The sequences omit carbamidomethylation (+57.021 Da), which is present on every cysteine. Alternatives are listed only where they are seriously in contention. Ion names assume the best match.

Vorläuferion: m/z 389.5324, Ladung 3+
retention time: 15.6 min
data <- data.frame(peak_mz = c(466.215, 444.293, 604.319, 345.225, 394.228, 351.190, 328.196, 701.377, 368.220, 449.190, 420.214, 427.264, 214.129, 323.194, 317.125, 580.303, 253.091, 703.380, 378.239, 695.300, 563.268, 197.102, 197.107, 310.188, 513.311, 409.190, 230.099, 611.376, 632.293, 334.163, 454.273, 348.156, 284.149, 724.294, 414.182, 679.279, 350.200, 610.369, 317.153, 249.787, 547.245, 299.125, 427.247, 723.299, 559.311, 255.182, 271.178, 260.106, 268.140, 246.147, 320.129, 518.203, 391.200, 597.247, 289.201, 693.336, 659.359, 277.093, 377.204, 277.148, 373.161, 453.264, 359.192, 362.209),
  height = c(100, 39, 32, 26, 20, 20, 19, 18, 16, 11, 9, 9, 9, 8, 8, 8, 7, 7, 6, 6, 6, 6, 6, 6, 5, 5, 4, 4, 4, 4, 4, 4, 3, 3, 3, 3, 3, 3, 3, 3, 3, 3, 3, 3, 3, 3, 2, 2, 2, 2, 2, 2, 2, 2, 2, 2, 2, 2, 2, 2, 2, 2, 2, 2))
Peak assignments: y3 +GIR (345.225), y4 +V (444.293), y5 +C (604.319), y6 +P (701.377), b2 +GR (214.129), b3 +H (351.190), b4 +D (466.215), b5 +P (563.268), b6 +C (723.299), y2-NH3 (271.178), y3-NH3 (328.196), y4-NH3 (427.264), b2-NH3 (197.102), b3-NH3 (334.163), b4-NH3 (449.190), a3 (323.194), a6 (695.300), int HD (253.091), int CV (260.106), int CVG (317.125), int PCVG (414.182)
First choice: GRHDPCVGIR
Assignment confidence: 0.80
Could also be: GRHDPCVGLR, 0.15
Mass alone cannot separate the I and L versions.
Neutral mass: 1165.575 Da

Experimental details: Sample organism: Caulobacter vibrioides NA1000. The sample: strain: NA1000; material: whole cells. For digestion, trypsin was used. The peptides were measured on timsTOF Pro.